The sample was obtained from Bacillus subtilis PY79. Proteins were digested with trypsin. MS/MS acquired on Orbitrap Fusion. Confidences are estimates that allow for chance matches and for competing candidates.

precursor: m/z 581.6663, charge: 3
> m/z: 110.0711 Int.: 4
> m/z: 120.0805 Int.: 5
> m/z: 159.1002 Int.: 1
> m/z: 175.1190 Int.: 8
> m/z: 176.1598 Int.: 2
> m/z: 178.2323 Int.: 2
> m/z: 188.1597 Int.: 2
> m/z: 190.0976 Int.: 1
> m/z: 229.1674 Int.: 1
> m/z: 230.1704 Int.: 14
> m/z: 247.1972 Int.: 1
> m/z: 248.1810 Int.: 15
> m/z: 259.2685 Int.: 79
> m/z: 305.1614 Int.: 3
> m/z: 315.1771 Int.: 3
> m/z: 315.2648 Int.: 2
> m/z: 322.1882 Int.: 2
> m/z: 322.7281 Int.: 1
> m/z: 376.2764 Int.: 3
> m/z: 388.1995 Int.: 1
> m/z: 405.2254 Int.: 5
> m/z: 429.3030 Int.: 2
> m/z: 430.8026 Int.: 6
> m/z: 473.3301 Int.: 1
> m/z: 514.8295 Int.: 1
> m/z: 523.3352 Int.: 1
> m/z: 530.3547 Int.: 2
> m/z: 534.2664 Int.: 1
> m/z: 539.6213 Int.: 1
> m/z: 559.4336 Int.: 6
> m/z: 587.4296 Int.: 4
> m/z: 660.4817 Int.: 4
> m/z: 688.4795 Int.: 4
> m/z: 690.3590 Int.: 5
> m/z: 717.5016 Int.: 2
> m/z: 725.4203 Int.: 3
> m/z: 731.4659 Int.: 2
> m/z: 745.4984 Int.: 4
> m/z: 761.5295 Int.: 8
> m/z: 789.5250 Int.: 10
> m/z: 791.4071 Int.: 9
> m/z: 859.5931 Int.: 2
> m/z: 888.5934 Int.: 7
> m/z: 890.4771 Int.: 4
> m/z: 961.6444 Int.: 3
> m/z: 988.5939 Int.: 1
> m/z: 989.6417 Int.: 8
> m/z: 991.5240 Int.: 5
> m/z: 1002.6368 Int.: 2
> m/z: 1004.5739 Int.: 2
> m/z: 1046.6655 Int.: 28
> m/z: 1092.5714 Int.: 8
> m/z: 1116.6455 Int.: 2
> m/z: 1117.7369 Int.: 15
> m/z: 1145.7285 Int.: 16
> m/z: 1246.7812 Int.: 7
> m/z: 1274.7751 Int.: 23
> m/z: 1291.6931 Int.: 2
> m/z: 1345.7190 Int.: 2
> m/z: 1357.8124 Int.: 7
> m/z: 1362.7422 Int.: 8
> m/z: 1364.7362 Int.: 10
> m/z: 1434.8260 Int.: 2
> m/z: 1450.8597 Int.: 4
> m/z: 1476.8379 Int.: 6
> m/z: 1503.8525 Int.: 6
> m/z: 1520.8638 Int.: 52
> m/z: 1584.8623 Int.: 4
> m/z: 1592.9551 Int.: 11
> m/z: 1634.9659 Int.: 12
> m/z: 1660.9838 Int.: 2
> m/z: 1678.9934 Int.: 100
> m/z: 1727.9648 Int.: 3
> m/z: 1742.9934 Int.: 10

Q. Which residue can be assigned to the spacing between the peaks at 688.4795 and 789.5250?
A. Peak-to-peak difference 101.0455; matches threonine (T), residue mass 101.0477.

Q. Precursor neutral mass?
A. Using (m/z − 1.00728) × 3, the mass is 1741.977 Da.

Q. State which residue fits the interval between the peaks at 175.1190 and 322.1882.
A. Observed 147.0692, residue mass 147.0684, matched to phenylalanine (F).

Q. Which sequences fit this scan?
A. [+229.1629]-K[+229.1629]TTVTGVEM[+15.9949]FR 0.99

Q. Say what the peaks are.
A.
- y1, 175.12
- y2, 322.19
- b1, 587.43
- b2, 688.48
- b3, 789.53
- b4, 888.59
- b5, 989.64
- b6, 1046.67
- b7, 1145.73
- b8, 1274.78
- y2-17, 305.16
- y3-64, 405.23
- y4-64, 534.27
- y6-64, 690.36
- y7-64, 791.41
- y8-64, 890.48
- y9-64, 991.52
- y10-64, 1092.57
- b6-18(2+), 514.83
- b9-64, 1357.81
- a1, 559.43
- a2, 660.48
- a3, 761.53
- a5, 961.64
- a7, 1117.74
- a8, 1246.78
- parent, 1742.99
- immonium F, 120.08
- tag ion, 230.17

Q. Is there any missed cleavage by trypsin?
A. 1 found, after K1.

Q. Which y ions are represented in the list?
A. y1 and y2.

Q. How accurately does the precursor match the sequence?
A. The mass error is -1.8 ppm, as the calculated m/z is 581.6674.